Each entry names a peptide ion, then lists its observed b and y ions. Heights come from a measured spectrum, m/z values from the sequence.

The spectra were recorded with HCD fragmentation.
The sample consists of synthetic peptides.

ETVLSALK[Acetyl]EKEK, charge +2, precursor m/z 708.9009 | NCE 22
peak 147.113 I=19 <y1>
peak 231.098 I=10 <b2>
peak 276.155 I=17 <y2>
peak 330.166 I=42 <b3>
peak 404.250 I=24 <y3>
peak 443.250 I=20 <b4>
peak 487.779 I=10 <y8 2+>
peak 530.282 I=5 <b5>
peak 533.293 I=14 <y4>
peak 544.322 I=27 <y9 2+>
peak 593.856 I=51 <y10 2+>
peak 601.319 I=6 <b6>
peak 635.848 I=4 <b11 2+>
peak 644.380 I=21 <y11 2+>
peak 703.398 I=32 <y5>
peak 714.403 I=4 <b7>
peak 816.483 I=29 <y6>
peak 884.509 I=5 <b8>
peak 887.520 I=31 <y7>
peak 974.552 I=100 <y8>
peak 1013.551 I=13 <b9>
peak 1087.636 I=43 <y9>
peak 1141.646 I=11 <b10>
peak 1186.704 I=12 <y10>

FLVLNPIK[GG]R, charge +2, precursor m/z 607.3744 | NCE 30
peak 175.119 I=9 <y1>
peak 261.160 I=83 <b2>
peak 314.200 I=6 <y4 2+>
peak 360.228 I=39 <b3>
peak 371.222 I=6 <y5 2+>
peak 427.764 I=3 <y6 2+>
peak 473.312 I=4 <b4>
peak 477.298 I=5 <y7 2+>
peak 533.840 I=3 <y8 2+>
peak 627.394 I=100 <y4>
peak 741.437 I=85 <y5>
peak 854.521 I=73 <y6>
peak 953.589 I=53 <y7>

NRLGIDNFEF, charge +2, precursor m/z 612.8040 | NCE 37
peak 166.086 I=64 <y1>
peak 271.151 I=15 <b2>
peak 384.235 I=6 <b3>
peak 441.257 I=14 <b4>
peak 465.743 I=8 <b8 2+>
peak 554.341 I=18 <b5>
peak 669.368 I=77 <b6>
peak 783.411 I=100 <b7>
peak 930.479 I=27 <b8>
peak 1059.522 I=17 <b9>

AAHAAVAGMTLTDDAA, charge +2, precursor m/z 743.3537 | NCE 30
peak 161.092 I=28 <y2>
peak 276.119 I=11 <y3>
peak 280.140 I=26 <b3>
peak 351.178 I=24 <b4>
peak 422.215 I=65 <b5>
peak 441.219 I=34 <b10 2+>
peak 492.194 I=17 <y5>
peak 521.283 I=88 <b6>
peak 548.284 I=45 <b12 2+>
peak 592.320 I=53 <b7>
peak 649.342 I=64 <b8>
peak 663.311 I=14 <b14 2+>
peak 780.382 I=84 <b9>
peak 881.430 I=100 <b10>
peak 994.514 I=33 <b11>

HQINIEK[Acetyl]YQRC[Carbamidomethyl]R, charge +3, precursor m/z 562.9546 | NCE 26
peak 266.125 I=15 <b2>
peak 476.743 I=7 <y6 2+>
peak 541.264 I=3 <y7 2+>
peak 597.806 I=2 <y8 2+>
peak 654.828 I=17 <y9 2+>
peak 711.370 I=93 <y10 2+>
peak 735.378 I=3 <b6>
peak 775.399 I=100 <y11 2+>

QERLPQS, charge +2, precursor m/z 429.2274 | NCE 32
peak 106.050 I=39 <y1>
peak 234.108 I=17 <y2>
peak 312.677 I=35 <b5 2+>
peak 331.161 I=35 <y3>
peak 376.706 I=35 <b6 2+>
peak 414.210 I=57 <b3>
peak 527.294 I=100 <b4>
peak 600.346 I=30 <y5>
peak 624.346 I=57 <b5>
peak 729.389 I=30 <y6>
peak 752.405 I=22 <b6>

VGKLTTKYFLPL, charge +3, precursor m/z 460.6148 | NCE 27
peak 132.102 I=2 <y1>
peak 157.097 I=3 <b2>
peak 229.155 I=100 <y2>
peak 285.192 I=5 <b3>
peak 398.276 I=8 <b4>
peak 446.269 I=2 <b8 2+>
peak 499.324 I=6 <b5>
peak 519.803 I=13 <b9 2+>
peak 576.345 I=44 <b10 2+>
peak 600.372 I=4 <b6>
peak 624.871 I=2 <b11 2+>
peak 728.466 I=5 <b7>
peak 891.530 I=2 <b8>
peak 1038.598 I=4 <b9>